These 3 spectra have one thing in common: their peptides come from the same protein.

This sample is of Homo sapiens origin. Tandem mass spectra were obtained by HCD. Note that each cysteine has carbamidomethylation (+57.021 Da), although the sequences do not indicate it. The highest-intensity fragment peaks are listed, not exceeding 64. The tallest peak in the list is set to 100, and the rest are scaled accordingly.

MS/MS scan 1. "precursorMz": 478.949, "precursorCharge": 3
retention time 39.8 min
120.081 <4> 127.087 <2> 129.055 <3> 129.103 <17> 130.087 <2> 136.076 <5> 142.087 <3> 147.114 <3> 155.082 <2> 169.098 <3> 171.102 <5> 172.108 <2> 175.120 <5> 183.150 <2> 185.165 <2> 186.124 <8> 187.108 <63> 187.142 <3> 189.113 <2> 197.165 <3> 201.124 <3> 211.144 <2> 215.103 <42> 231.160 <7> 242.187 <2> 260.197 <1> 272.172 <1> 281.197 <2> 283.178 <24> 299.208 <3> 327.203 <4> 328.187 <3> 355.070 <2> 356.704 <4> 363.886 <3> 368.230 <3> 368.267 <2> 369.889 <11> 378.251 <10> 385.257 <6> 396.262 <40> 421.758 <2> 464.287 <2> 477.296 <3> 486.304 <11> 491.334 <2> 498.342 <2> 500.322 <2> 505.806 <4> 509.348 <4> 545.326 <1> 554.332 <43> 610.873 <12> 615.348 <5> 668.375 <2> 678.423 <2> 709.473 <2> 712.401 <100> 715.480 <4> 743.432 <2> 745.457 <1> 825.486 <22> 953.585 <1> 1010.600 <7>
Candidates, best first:
1. DVLPGKLPETPLR (0.99)
Peak identities: 175.120 y1 | 385.257 y3 | 486.304 y4 | 615.348 y5 | 712.401 y6 | 356.704 y6++ | 825.486 y7 | 953.585 y8 | 477.296 y8++ | 1010.600 y9 | 505.806 y9++ | 554.332 y10++ | 369.889 y10+++ | 610.873 y11++ | 215.103 b2 | 328.187 b3 | 368.230 y3-NH3 | 545.326 y10-H2O++ | 187.108 a2 | 127.087 int. PG-CO | 155.082 int. PG | 183.150 int. LP-CO | 186.124 int. GK | 211.144 int. LP | 242.187 int. KL | 283.178 int. PGK | 299.208 int. GKL | 396.262 int. LPGK

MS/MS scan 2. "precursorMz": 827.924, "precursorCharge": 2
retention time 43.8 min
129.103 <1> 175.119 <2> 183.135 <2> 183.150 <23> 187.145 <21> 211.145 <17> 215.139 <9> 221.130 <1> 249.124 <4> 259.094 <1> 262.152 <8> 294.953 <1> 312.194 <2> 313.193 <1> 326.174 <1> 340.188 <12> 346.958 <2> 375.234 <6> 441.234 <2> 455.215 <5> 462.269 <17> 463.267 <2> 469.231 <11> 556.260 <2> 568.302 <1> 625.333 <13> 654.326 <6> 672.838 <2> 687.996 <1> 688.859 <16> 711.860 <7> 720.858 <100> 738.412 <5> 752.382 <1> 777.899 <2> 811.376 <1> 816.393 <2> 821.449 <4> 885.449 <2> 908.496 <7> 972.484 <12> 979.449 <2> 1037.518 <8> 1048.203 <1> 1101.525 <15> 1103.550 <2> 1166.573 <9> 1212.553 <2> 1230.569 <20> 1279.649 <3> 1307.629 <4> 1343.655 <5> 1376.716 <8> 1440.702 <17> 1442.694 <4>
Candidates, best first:
1. TLPLEESM[+15.9949]LYSISR (0.99)
Peak identities: 175.119 y1 | 262.152 y2 | 375.234 y3 | 462.269 y4 | 625.333 y5 | 738.412 y6 | 885.449 y7 | 972.484 y8 | 1101.525 y9 | 1230.569 y10 | 1343.655 y11 | 1440.702 y12 | 720.858 y12++ | 215.139 b2 | 312.194 b3 | 821.449 y7-CH4SO | 1166.573 y10-CH4SO | 1212.553 y10-H2O | 1279.649 y11-CH4SO | 1376.716 y12-CH4SO | 688.859 y12-CH4SO++ | 711.860 y12-H2O++ | 752.382 b7-H2O | 187.145 a2 | 183.150 int. LP-CO | 211.145 int. LP | 259.094 int. EE | 340.188 int. PLE | 469.231 int. PLEE | 556.260 int. PLEES

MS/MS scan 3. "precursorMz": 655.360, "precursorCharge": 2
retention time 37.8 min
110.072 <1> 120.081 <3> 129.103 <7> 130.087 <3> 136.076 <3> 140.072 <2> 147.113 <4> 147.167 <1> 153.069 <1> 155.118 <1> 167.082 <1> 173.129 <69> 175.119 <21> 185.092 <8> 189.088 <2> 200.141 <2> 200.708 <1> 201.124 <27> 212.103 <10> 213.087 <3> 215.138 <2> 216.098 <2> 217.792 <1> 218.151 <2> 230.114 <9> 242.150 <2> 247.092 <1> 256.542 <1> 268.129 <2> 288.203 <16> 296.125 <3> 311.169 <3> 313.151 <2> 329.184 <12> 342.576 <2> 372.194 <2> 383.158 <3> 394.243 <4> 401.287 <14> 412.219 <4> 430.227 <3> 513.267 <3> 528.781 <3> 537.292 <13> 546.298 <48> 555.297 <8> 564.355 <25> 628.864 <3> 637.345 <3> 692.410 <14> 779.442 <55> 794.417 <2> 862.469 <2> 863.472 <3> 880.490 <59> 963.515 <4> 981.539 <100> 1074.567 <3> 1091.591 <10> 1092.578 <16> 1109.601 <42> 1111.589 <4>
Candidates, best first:
1. SLQTTSQYLIR (0.99)
Peak identities: 175.119 y1 | 288.203 y2 | 401.287 y3 | 564.355 y4 | 692.410 y5 | 779.442 y6 | 880.490 y7 | 981.539 y8 | 1109.601 y9 | 555.297 y9++ | 201.124 b2 | 329.184 b3 | 430.227 b4 | 863.472 y7-NH3 | 1091.591 y9-H2O | 1092.578 y9-NH3 | 546.298 y9-H2O++ | 311.169 b3-H2O | 412.219 b4-H2O | 513.267 b5-H2O | 173.129 a2 | 189.088 int. TS | 212.103 int. QT-H2O | 216.098 int. SQ | 230.114 int. QT | 242.150 int. LQ | 136.076 imm. Y

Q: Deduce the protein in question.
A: Glycoprotein integral membrane protein 1 (GINM1, Q9NU53).

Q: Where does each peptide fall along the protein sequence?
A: TLPLEESMLYSISR (168-181), SLQTTSQYLIR (200-210), DVLPGKLPETPLR (219-231).

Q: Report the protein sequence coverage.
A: Out of 330 residues, 38; that is 12%.